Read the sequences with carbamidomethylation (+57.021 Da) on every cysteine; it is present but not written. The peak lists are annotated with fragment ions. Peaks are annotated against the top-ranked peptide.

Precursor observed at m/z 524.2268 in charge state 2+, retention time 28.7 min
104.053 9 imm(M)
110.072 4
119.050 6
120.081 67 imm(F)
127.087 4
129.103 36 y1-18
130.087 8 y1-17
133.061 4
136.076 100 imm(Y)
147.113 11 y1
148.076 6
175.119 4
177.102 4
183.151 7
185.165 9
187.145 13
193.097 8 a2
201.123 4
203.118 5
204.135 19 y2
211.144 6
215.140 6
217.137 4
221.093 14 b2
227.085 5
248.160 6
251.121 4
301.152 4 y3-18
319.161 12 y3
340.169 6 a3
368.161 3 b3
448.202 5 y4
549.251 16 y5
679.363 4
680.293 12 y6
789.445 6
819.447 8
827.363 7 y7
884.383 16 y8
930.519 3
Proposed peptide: YGFMTEDGK (secure, 99%)
Mods: none
Theoretical neutral mass: 1046.4379 Da
Precursor mass error: +1.1 ppm
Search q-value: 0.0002
Precursor neutral mass: 1046.439 Da

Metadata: Enzyme used for proteolysis: trypsin. Acquisition: HCD on Q Exactive HF.